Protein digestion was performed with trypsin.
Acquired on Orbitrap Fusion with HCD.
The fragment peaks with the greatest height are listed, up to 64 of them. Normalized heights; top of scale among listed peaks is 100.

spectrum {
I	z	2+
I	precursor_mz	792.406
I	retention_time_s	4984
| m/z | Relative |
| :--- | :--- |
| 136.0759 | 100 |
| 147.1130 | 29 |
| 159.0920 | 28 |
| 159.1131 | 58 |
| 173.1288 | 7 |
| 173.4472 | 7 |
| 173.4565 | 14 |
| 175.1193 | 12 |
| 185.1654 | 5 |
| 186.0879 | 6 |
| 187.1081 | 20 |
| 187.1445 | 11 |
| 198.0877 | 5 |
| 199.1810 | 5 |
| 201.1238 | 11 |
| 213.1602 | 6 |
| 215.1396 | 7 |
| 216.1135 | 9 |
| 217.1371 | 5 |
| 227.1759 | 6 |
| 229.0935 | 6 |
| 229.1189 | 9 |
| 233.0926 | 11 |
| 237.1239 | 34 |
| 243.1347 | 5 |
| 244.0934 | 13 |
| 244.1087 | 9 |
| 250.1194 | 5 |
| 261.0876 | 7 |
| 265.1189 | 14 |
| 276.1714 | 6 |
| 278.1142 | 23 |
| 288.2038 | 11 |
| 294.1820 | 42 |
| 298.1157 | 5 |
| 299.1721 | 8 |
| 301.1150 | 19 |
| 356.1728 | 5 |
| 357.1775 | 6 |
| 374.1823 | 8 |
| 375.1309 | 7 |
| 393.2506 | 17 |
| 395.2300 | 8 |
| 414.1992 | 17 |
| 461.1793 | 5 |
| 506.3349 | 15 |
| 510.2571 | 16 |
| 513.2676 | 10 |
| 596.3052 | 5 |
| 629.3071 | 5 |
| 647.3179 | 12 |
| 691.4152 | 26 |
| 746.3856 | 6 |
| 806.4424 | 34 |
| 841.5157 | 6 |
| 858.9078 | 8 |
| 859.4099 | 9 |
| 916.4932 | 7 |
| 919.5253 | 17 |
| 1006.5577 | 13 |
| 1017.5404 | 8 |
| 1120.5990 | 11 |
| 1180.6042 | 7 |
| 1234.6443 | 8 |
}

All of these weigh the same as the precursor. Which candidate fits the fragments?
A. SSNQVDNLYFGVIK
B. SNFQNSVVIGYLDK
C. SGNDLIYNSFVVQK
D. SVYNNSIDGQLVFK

It is D, SVYNNSIDGQLVFK.

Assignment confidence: 0.99
What each peak is: imm. Y = 136.0759 | y1 = 147.1130 | a2 = 159.1131 | int SI-CO = 173.1288 | int LV-CO = 185.1654 | int GQ = 186.0879 | b2 = 187.1081 | int SI = 201.1238 | int LV = 213.1602 | int NN = 229.0935 | int ID = 229.1189 | int YN-CO = 250.1194 | y2-H2O = 276.1714 | int YN = 278.1142 | y2 = 294.1820 | int GQL = 299.1721 | int DGQ = 301.1150 | y3 = 393.2506 | int IDGQ = 414.1992 | y4 = 506.3349 | y6 = 691.4152 | y7 = 806.4424 | y8 = 919.5253 | y9 = 1006.5577 | y10 = 1120.5990 | y11 = 1234.6443